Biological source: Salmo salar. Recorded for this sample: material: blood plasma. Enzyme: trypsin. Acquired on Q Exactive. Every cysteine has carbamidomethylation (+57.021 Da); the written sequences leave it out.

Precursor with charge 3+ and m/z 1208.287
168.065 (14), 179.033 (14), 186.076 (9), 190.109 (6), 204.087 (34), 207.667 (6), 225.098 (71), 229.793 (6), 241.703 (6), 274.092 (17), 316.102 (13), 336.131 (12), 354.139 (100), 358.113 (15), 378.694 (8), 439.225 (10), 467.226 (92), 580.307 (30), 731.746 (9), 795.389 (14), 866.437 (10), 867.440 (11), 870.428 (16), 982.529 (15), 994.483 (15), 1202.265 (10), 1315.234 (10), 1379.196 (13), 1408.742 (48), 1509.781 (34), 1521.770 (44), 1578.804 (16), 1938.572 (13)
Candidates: {"SHELISQAQGYLEEGKTEITPLTDKIQEHAEK": "fair, 70%", "SHELISQAQGYLEEGKTQITPLTDKIQEHAEK via the M+1 peak": "speculative, 20%"}
Different peptides fit this precursor.
Precursor neutral mass: 3621.839 Da
Fragment annotation (top candidate): 982.529 y8, 1408.742 y12, 1509.781 y13, 1379.196 y24^2, 1578.804 y28^2, 225.098 b2, 354.139 b3, 467.226 b4, 580.307 b5, 795.389 b7, 866.437 b8, 994.483 b9, 336.131 b3-18, 439.225 a4, 1202.265 prec-18^3